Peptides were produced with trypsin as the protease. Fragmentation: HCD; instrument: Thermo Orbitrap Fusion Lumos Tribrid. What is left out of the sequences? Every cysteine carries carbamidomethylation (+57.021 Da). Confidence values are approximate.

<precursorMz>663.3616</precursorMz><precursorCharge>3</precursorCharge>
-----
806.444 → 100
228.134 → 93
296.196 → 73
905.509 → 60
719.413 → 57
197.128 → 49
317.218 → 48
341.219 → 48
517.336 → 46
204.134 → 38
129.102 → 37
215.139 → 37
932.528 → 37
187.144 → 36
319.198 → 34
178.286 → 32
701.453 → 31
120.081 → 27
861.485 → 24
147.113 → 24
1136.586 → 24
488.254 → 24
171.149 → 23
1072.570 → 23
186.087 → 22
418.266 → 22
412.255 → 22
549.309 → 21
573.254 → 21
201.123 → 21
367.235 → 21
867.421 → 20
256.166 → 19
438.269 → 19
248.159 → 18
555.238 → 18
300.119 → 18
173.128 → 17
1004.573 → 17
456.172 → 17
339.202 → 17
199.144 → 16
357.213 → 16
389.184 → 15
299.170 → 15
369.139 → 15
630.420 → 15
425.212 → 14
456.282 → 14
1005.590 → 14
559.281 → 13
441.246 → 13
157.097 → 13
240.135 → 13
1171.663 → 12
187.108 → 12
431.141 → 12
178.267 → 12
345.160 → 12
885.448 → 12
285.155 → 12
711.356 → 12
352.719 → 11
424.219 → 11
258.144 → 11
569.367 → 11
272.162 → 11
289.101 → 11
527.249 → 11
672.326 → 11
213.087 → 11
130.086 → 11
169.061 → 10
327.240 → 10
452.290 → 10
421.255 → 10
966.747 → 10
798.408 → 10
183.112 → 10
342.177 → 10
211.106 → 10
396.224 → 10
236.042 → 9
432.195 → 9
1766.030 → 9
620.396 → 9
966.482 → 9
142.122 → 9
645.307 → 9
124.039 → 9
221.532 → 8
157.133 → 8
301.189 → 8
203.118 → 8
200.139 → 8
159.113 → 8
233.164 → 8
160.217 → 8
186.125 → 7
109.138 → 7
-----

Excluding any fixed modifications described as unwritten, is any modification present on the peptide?
Negative.

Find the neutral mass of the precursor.
Taking the proton mass 1.00728 off the m/z and then multiplying by 3 gives 1987.063 Da.

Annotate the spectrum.
129.102 (y1-H2O) | 130.086 (y1-NH3) | 147.113 (y1) | 200.139 (a2) | 201.123 (y4-NH3 2+) | 211.106 (b2-NH3) | 228.134 (b2) | 240.135 (internal SGL-H2O) | 248.159 (y2) | 258.144 (internal SGL) | 272.162 (internal VAT) | 299.170 (internal NLA) | 300.119 (internal PDS) | 301.189 (y3-H2O) | 319.198 (y3) | 341.219 (b3) | 357.213 (internal VSGL) | 389.184 (internal SGLM) | 396.224 (internal NLAP) | 412.255 (b4) | 418.266 (y4) | 549.309 (y5) | 573.254 (internal PDSSSV) | 711.356 (b7) | 719.413 (y7) | 798.408 (b8) | 806.444 (y8) | 867.421 (b9-H2O) | 905.509 (y9) | 966.482 (b10-H2O) | 1004.573 (y10)

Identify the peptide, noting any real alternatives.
{"INLAPDSSSVVVSGLMVATK": "99%"}

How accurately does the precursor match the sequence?
The mass error is -1.5 ppm, as the calculated m/z is 663.3626.

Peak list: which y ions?
y1, y2, y3, y4, y5, y7, y8, y9 and y10.

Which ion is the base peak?
The peak at m/z 806.444 is assigned to y8, which represents the last 8 residues (SGLMVATK), charge 1+.

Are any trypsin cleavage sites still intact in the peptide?
No missed sites.